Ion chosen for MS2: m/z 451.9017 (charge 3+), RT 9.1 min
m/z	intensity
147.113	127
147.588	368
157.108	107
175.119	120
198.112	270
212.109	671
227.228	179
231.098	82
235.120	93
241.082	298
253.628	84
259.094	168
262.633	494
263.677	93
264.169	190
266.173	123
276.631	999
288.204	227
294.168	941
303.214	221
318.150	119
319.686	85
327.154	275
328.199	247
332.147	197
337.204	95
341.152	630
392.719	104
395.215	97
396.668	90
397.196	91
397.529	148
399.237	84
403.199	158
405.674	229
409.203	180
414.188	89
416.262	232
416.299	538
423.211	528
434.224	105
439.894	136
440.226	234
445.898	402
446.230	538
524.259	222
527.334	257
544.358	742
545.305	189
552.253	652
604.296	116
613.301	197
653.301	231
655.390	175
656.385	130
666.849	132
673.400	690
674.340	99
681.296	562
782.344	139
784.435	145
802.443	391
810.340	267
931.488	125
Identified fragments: y1 = 147.113, b2^2 = 147.588, b3^2 = 212.109, internal EE-CO = 231.098, internal EE-H2O = 241.082, internal EE = 259.094, y4-NH3^2 = 264.169, a2 = 266.173, b4^2 = 276.631, b2 = 294.168, y2 = 303.214, y5-H2O^2 = 328.199, b5-H2O^2 = 332.147, y5^2 = 337.204, b5^2 = 341.152, y6-H2O^2 = 392.719, a3 = 395.215, b6-H2O^2 = 396.668, b6^2 = 405.674, y3 = 416.299, b3 = 423.211, parent-H2O^3 = 445.898, parent-NH3^3 = 446.230, a4 = 524.259, y4-NH3 = 527.334, y4 = 544.358, b4 = 552.253, b9^2 = 604.296, a5 = 653.301, y5-H2O = 655.390, y5 = 673.400, b5 = 681.296, a6 = 782.344, y6-H2O = 784.435, y6 = 802.443, b6 = 810.340, y7 = 931.488
Best candidate: RHEEEEQLRK
Reliability: 0.99
PTMs: none
Elemental formula: C55H92N20O20
Mass error: +2.7 ppm
Intensity explained: 74%
Cleavages seen: 8 of 9
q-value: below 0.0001
From protein: Unconventional myosin-VI (myo6b, A0A8M1N1X8)

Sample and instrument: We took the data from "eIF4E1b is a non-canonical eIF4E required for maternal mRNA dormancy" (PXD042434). The origin of the sample is Danio rerio. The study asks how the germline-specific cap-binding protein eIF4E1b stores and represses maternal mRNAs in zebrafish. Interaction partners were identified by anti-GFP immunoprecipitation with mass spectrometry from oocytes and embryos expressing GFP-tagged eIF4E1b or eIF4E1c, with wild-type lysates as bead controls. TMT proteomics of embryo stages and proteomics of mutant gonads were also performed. Cleaved with trypsin. How were the ions fragmented? By HCD.